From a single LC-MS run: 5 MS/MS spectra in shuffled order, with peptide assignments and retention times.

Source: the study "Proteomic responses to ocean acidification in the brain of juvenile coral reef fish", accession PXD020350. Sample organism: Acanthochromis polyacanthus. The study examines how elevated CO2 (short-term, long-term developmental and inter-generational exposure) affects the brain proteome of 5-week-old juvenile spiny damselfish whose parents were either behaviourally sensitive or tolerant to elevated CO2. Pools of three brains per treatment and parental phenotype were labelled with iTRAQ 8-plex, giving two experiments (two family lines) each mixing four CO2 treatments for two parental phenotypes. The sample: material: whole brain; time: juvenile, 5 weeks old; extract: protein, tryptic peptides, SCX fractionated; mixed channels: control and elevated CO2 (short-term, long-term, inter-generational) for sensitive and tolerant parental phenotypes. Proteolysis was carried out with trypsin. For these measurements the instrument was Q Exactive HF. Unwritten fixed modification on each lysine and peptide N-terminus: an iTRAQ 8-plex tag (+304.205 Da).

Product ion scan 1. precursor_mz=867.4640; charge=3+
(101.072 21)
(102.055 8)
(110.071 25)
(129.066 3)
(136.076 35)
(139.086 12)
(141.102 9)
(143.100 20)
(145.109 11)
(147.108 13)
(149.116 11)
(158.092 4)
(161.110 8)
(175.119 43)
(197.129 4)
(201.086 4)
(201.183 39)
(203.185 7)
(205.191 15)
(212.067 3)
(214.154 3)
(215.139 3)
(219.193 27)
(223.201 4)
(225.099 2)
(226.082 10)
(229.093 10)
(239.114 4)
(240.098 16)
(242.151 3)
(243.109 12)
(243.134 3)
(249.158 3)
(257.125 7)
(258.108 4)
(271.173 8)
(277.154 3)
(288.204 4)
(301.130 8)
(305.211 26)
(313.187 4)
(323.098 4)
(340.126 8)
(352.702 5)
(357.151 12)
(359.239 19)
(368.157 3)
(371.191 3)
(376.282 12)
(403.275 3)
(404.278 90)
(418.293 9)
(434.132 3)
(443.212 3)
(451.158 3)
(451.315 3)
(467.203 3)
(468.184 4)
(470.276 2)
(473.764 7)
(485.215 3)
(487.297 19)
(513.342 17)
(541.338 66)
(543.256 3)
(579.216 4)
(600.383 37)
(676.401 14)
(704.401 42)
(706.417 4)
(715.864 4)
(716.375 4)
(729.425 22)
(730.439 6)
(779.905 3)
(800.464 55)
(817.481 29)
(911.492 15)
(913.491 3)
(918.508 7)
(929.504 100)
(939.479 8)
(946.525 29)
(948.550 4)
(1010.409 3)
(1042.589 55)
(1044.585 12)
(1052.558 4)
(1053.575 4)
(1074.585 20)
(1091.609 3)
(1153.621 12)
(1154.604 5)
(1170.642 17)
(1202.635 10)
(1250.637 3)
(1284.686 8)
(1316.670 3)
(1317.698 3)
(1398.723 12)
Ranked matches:
#1 VHYLEQQNNQIEAEIQALR (high, 99%)
Marked peaks:
| m/z | ion |
|---|---|
| 101.07 | Imm-Q |
| 102.06 | Imm-E |
| 110.07 | Imm-H |
| 136.08 | Imm-Y |
| 158.09 | y1-NH3 |
| 175.12 | y1 |
| 201.09 | int. EA |
| 214.15 | int. QI-CO |
| 215.14 | int. LE-CO |
| 229.09 | int. NN |
| 240.10 | int. EQ-H2O |
| 242.15 | int. QI |
| 243.11 | int. QN |
| 243.13 | int. LE |
| 249.16 | int. YL-CO |
| 257.13 | int. QQ |
| 258.11 | int. EQ |
| 271.17 | b2++ |
| 277.15 | int. YL |
| 288.20 | y2 |
| 301.13 | int. HY |
| 305.21 | tag ion |
| 313.19 | int. IQA |
| 352.70 | b3++ |
| 357.15 | int. QNN |
| 359.24 | y3 |
| 371.19 | int. LEQ |
| 376.28 | a1 |
| 404.28 | b1 |
| 443.21 | int. IEAE |
| 470.28 | y4-NH3 |
| 473.76 | b5++ |
| 487.30 | y4 |
| 513.34 | a2 |
| 541.34 | b2 |
| 543.26 | int. HYLE |
| 600.38 | y5 |
| 676.40 | a3 |
| 704.40 | b3 |
| 715.86 | b9++ |
| 729.43 | y6 |
| 779.91 | b10++ |
| 800.46 | y7 |
| 817.48 | b4 |
| 911.49 | y8-H2O |
| 929.50 | y8 |
| 946.53 | b5 |
| 1042.59 | y9 |
| 1074.59 | b6 |
| 1153.62 | y10-NH3 |
| 1170.64 | y10 |
| 1202.64 | b7 |
| 1284.69 | y11 |
| 1316.67 | b8 |
| 1398.72 | y12 |
Recorded at 33.2 min

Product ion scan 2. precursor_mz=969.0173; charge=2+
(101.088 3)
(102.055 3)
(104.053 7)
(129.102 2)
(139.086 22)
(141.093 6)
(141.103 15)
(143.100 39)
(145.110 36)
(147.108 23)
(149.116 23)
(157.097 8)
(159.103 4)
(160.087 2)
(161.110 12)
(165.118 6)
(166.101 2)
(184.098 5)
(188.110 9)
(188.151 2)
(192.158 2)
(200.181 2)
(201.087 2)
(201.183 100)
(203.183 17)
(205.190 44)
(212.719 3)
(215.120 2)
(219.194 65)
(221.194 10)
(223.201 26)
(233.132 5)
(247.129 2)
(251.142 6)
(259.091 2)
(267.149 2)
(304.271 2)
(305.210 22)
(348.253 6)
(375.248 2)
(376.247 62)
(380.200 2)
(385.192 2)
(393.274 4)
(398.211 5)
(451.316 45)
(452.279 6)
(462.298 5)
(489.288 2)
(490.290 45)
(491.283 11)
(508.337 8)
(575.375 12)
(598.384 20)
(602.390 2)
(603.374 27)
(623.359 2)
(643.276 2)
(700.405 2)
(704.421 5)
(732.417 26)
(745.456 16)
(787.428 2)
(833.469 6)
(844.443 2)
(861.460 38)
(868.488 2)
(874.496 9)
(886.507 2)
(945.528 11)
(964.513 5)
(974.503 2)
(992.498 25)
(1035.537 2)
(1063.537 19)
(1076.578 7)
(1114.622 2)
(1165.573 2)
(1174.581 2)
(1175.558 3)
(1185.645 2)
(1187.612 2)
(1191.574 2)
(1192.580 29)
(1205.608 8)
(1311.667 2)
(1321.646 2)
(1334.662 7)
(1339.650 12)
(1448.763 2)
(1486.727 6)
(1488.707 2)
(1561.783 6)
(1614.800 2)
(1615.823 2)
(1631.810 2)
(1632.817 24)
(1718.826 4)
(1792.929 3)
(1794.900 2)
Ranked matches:
#1 ANLEEMAEFFK (high, 99%)
Marked peaks:
| m/z | ion |
|---|---|
| 102.06 | Imm-E |
| 104.05 | Imm-M |
| 201.09 | int. AE |
| 259.09 | int. EE |
| 305.21 | tag ion |
| 348.25 | a1 |
| 376.25 | b1 |
| 451.32 | y1 |
| 462.30 | a2 |
| 490.29 | b2 |
| 575.38 | a3 |
| 598.38 | y2 |
| 603.37 | b3 |
| 704.42 | a4 |
| 732.42 | b4 |
| 745.46 | y3 |
| 833.47 | a5 |
| 844.44 | b5-NH3 |
| 861.46 | b5 |
| 874.50 | y4 |
| 945.53 | y5 |
| 974.50 | b6-H2O |
| 992.50 | b6 |
| 1035.54 | a7 |
| 1063.54 | b7 |
| 1076.58 | y6 |
| 1174.58 | b8-H2O |
| 1175.56 | b8-NH3 |
| 1187.61 | y7-H2O |
| 1192.58 | b8 |
| 1205.61 | y7 |
| 1321.65 | b9-H2O |
| 1334.66 | y8 |
| 1339.65 | b9 |
| 1486.73 | b10 |
| 1561.78 | y10 |
Recorded at 36.3 min

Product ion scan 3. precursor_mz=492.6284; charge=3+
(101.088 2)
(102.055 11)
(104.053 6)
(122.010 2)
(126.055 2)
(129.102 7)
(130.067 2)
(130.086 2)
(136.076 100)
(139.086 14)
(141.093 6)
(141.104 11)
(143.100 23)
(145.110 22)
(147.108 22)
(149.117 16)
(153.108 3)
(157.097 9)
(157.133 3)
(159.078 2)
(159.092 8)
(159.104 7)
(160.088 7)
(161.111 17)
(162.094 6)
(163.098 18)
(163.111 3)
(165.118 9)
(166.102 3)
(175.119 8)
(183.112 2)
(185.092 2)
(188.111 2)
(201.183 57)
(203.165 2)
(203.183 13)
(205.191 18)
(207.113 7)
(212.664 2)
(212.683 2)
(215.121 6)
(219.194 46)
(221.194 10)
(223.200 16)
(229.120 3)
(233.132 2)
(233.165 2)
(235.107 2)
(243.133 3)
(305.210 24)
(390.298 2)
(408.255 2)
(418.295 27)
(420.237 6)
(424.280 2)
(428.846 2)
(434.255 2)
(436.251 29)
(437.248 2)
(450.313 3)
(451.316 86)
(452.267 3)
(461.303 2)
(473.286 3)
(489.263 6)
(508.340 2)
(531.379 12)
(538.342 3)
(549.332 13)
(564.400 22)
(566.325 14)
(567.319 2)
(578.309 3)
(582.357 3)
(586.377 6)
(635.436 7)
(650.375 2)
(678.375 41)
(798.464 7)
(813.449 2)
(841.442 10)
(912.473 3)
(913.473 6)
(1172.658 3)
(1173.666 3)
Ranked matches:
#1 MLEYALK (high, 99%)
Marked peaks:
| m/z | ion |
|---|---|
| 102.06 | Imm-E |
| 104.05 | Imm-M |
| 136.08 | Imm-Y |
| 305.21 | tag ion |
| 408.26 | a1 |
| 436.25 | b1 |
| 451.32 | y1 |
| 549.33 | b2 |
| 564.40 | y2 |
| 635.44 | y3 |
| 650.38 | a3 |
| 678.38 | b3 |
| 813.45 | a4 |
| 841.44 | b4 |
| 912.47 | b5 |
Recorded at 28.3 min

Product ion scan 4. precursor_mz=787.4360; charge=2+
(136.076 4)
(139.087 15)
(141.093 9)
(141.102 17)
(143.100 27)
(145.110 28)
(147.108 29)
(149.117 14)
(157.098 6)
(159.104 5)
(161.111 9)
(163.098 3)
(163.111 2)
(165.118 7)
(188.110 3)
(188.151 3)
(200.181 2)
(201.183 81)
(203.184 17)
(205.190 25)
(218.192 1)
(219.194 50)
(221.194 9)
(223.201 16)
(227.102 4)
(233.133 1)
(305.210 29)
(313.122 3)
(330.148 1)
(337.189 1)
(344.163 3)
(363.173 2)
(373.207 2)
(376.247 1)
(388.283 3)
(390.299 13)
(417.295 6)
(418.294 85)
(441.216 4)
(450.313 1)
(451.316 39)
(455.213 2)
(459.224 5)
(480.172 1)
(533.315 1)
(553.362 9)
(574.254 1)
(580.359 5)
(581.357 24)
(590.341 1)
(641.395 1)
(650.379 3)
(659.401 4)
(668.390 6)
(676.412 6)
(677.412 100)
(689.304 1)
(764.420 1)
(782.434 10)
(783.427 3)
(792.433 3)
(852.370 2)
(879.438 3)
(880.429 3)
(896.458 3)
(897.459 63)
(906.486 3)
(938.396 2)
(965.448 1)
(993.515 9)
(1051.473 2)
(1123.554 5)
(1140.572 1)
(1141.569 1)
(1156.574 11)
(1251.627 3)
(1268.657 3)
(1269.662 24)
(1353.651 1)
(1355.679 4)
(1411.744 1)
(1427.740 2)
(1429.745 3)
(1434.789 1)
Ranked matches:
#1 LYSNDPEK (high, 99%)
Marked peaks:
| m/z | ion |
|---|---|
| 136.08 | Imm-Y |
| 227.10 | int. PE |
| 305.21 | tag ion |
| 390.30 | a1 |
| 418.29 | b1 |
| 451.32 | y1 |
| 480.17 | int. YSND |
| 553.36 | a2 |
| 580.36 | y2 |
| 581.36 | b2 |
| 650.38 | b3-H2O |
| 659.40 | y3-H2O |
| 668.39 | b3 |
| 677.41 | y3 |
| 764.42 | b4-H2O |
| 782.43 | b4 |
| 792.43 | y4 |
| 879.44 | b5-H2O |
| 880.43 | b5-NH3 |
| 897.46 | b5 |
| 906.49 | y5 |
| 993.52 | y6 |
| 1123.55 | b7 |
| 1156.57 | y7 |
Recorded at 16.1 min

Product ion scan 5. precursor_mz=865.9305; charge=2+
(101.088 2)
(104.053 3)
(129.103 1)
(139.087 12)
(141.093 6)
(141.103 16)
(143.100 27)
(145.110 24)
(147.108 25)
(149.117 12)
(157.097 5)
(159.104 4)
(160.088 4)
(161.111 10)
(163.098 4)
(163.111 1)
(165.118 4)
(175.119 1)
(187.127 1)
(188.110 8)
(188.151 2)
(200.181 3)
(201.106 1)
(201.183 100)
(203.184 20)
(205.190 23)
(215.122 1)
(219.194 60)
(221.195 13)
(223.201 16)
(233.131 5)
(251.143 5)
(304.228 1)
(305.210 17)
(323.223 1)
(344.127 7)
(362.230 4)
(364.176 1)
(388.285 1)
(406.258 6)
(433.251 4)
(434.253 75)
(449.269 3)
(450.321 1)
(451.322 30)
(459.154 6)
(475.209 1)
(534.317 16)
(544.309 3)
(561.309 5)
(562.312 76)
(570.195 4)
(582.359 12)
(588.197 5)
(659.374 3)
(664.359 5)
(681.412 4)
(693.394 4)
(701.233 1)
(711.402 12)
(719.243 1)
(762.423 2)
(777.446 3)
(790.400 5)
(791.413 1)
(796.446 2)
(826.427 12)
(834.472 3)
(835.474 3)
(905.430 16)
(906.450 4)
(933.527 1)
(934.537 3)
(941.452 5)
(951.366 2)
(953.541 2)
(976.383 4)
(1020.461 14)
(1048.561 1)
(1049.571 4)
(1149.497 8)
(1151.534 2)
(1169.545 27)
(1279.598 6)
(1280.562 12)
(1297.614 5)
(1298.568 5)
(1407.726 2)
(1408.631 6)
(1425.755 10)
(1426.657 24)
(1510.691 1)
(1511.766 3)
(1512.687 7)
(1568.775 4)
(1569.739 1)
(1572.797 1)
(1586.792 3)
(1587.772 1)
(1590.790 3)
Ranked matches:
#1 EQPMDDEMK (high, 99%)
Marked peaks:
| m/z | ion |
|---|---|
| 104.05 | Imm-M |
| 305.21 | tag ion |
| 344.13 | int. PMD |
| 406.26 | a1 |
| 434.25 | b1 |
| 451.32 | y1 |
| 459.15 | int. PMDD |
| 534.32 | a2 |
| 544.31 | b2-H2O |
| 562.31 | b2 |
| 582.36 | y2 |
| 588.20 | int. PMDDE |
| 659.37 | b3 |
| 693.39 | y3-H2O |
| 711.40 | y3 |
| 790.40 | b4 |
| 826.43 | y4 |
| 905.43 | b5 |
| 941.45 | y5 |
| 1020.46 | b6 |
| 1149.50 | b7 |
| 1151.53 | y7-H2O |
| 1169.55 | y7 |
| 1279.60 | y8-H2O |
| 1280.56 | b8 |
| 1297.61 | y8 |
Recorded at 16.0 min